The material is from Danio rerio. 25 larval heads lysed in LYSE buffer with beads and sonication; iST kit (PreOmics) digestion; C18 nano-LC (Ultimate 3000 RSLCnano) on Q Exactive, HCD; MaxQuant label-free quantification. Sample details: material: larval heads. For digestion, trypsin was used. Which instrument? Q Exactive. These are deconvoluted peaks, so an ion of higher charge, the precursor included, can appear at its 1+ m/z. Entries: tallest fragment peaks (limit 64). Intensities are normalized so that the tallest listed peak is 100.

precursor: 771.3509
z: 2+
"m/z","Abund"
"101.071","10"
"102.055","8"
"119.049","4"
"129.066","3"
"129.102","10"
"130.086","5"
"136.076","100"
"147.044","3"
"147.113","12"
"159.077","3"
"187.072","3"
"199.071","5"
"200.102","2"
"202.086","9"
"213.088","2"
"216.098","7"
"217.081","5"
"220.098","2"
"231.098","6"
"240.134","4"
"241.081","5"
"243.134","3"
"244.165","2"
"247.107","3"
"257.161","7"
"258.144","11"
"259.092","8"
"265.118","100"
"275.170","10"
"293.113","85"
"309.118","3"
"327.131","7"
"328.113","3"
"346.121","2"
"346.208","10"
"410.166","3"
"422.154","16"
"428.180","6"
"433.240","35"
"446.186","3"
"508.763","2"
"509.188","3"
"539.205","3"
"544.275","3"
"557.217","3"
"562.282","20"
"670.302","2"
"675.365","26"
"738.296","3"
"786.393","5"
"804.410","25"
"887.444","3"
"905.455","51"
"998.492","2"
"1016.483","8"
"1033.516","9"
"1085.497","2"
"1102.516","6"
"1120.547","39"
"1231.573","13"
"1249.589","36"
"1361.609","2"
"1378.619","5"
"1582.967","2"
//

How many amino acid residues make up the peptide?
It contains 13 residues.

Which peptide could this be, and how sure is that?
YEESQTELESAQK [high]

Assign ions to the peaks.
147.113 -> y(1), 275.170 -> y(2), 346.208 -> y(3), 433.240 -> y(4), 562.282 -> y(5), 675.365 -> y(6), 804.410 -> y(7), 905.455 -> y(8), 1033.516 -> y(9), 1120.547 -> y(10), 1249.589 -> y(11), 1378.619 -> y(12), 293.113 -> b(2), 422.154 -> b(3), 509.188 -> b(4), 738.296 -> b(6), 129.102 -> y(1)-H2O, 130.086 -> y(1)-NH3, 257.161 -> y(2)-H2O, 258.144 -> y(2)-NH3, 544.275 -> y(5)-H2O, 786.393 -> y(7)-H2O, 887.444 -> y(8)-H2O, 1016.483 -> y(9)-NH3, 1231.573 -> y(11)-H2O, 1361.609 -> y(12)-NH3, 265.118 -> a(2), 159.077 -> int(SA), 199.071 -> int(ES-H2O), 200.102 -> int(AQ), 213.088 -> int(TE-H2O), 216.098 -> int(SQ), 217.081 -> int(ES), 231.098 -> int(TE), 241.081 -> int(EE-H2O), 243.134 -> int(EL), 259.092 -> int(EE), 328.113 -> int(EES-H2O), 346.121 -> int(EES), 446.186 -> int(ESQT), 101.071 -> imm Q, 102.055 -> imm E, 136.076 -> imm Y

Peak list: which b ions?
b2, b3, b4 and b6.